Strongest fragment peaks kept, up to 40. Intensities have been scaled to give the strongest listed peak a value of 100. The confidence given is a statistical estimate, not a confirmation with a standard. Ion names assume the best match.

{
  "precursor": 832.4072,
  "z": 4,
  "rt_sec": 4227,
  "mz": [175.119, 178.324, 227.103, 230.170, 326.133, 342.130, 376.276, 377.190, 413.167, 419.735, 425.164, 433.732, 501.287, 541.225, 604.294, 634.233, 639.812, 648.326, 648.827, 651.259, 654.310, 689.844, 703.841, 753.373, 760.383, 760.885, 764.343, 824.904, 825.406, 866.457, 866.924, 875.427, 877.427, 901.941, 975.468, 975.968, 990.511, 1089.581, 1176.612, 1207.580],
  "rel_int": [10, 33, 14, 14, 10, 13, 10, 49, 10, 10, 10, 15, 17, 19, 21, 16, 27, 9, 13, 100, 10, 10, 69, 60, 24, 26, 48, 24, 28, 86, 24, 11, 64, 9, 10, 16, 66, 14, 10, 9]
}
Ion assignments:
175.119 → y1+
425.164 → y3+
651.259 → y5+
326.133 → y5++
764.343 → y6+
877.427 → y7+
990.511 → y8+
1089.581 → y9+
1176.612 → y10+
501.287 → b3+
753.373 → b5+
377.190 → b5++
866.457 → b6+
433.732 → b6++
1207.580 → b9+
604.294 → b9++
639.812 → b10++
703.841 → b11++
760.383 → b12++
824.904 → b13++
875.427 → b14++
975.468 → b16++
634.233 → y5-NH3+
901.941 → b15-H2O++
227.103 → PE internal
342.130 → PED internal
413.167 → PEDA internal
541.225 → PEDAQ internal
654.310 → PEDAQL internal
230.170 → cleaved tag
760.885 → b12++ 13C
825.406 → b13++ 13C
975.968 → b16++ 13C
Best hit: [TMT6plex]-DGVHDIPEDAQLETAENSSVIIIPEC[Methylthio]TR [0.99]
Modifications: a TMT 6/10/11-plex tag on the N-terminus and methylthio (MMTS) blocking on C26; Formula: C137[13C]4H229N36[15N]O51S2; Calculated monoisotopic mass: 3325.6009 Da; Matched intensity: 90%; Cleavages seen: 18 of 27; Protein: Titin (Ttn, A2ASS6); Taxon: Mus musculus

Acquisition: Sample: Mus musculus. Recorded for this sample: strain: C57BL/6J; material: quadriceps muscle; extract: TiO2 phosphopeptide enrichment (acetyl-lysine flow-through); sex: male; mixed groups: young, aged, aged + Corylin, pooled reference. The peptides result from digestion with trypsin. Mass spectrometer: Orbitrap Fusion Lumos.